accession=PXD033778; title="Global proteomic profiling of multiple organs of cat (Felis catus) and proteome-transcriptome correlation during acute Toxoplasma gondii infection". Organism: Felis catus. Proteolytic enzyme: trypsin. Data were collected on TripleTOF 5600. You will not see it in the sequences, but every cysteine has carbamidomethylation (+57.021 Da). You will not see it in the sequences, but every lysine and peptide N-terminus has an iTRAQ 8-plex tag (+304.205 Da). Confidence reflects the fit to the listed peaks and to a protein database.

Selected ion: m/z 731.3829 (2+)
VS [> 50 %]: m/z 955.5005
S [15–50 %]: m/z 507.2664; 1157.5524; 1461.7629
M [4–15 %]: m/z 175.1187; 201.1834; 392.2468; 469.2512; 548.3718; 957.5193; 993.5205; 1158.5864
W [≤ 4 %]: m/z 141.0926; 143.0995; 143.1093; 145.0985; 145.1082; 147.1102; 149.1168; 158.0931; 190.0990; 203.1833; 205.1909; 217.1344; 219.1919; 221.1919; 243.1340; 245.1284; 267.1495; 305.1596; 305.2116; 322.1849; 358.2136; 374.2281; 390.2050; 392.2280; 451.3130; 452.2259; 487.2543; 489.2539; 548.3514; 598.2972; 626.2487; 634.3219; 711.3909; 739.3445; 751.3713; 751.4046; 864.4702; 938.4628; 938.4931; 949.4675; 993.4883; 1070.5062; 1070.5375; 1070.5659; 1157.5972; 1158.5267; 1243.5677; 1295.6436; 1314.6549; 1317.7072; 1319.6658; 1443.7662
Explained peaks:
  175.1187 y1
  322.1849 y2
  469.2512 y3
  598.2972 y4
  711.3909 y5
  955.5005 y7
  1070.5375 y8
  392.2468 b1
  507.2664 b2
  751.4046 b4
  864.4702 b5
  993.5205 b6
  158.0931 y1-NH3
  305.1596 y2-NH3
  452.2259 y3-NH3
  938.4628 y7-NH3
  489.2539 b2-H2O
  1461.7629 parent
  217.1344 internal-PF-CO
  243.1340 internal-LE
  245.1284 internal-PF
  358.2136 internal-PFL
  390.2050 internal-FLE
  487.2543 internal-PFLE
  634.3219 internal-PFLEF
  305.2116 intact tag
Plausible peptides:
#1 SDPFLEFFR | 0.99
Formula: C63[13C]7H100N15[15N]O18 | Matched intensity: 71% | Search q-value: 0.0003 | Protein match: C2 domain-containing protein (CPNE1, A0ABI7ZVQ2) | Position in protein: 239-247 | Organism: Felis catus | Precursor neutral mass: 1460.751 Da | Stretches of unproven order: P3-F4